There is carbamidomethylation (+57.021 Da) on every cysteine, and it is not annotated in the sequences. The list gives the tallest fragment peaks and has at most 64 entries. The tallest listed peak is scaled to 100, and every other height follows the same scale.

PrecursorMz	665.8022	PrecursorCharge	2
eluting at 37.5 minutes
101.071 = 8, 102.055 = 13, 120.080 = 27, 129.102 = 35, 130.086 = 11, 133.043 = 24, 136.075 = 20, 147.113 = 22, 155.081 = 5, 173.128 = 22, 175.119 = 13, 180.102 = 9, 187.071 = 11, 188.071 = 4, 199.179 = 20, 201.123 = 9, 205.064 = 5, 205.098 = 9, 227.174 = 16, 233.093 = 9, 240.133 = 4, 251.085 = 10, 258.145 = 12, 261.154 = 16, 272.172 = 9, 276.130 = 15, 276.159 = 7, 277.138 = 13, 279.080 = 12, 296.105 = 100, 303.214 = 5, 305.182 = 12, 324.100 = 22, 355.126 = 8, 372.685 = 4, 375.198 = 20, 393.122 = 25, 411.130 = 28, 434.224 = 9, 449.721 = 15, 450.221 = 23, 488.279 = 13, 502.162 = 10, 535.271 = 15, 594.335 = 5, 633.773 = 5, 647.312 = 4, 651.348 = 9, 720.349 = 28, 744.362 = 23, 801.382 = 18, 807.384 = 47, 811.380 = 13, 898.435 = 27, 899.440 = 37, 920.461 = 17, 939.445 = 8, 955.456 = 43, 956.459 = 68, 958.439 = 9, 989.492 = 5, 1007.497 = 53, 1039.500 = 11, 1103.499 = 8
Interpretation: CYSLSGQTESAK (0.99)
Molecular formula: C54H87N15O22S
Error: +2.1 ppm
Explained intensity: 46%
Taxon: Mytilus edulis
Residues whose order the peaks leave open: C1-Y2, G6-Q7, S10-A11
Peak identities:
- y1, 147.113
- y3, 305.182
- y4, 434.224
- y5, 535.271
- y7, 720.349
- y8, 807.384
- y9, 920.461
- y10, 1007.497
- b2, 324.100
- b3, 411.130
- y1-H2O, 129.102
- y1-NH3, 130.086
- y2-NH3, 201.123
- y10-H2O, 989.492
- b3-H2O, 393.122
- a1, 133.043
- a2, 296.105
- int. LSG-H2O, 240.133
- int. LSG, 258.145
- immonium Q, 101.071
- immonium E, 102.055
- immonium Y, 136.075
Likely co-fragmented peptide: LLM(ox)GPGPSNSSPR (2+, m/z 664.84): y1 175.119, b2 227.174, y2 272.172, y6 647.312, y7 744.362, y8 801.382, y9 898.435, y10 955.456

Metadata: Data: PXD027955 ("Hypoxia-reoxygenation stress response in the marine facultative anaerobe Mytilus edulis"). The analysed material came from Mytilus edulis. Sample conditions: material: digestive gland mitochondria; extract: phosphoprotein enrichment; treatment: hypoxia-reoxygenation (10 min anoxia, 15 min reoxygenation). Digestion: trypsin. Tandem mass spectra were obtained on Q Exactive.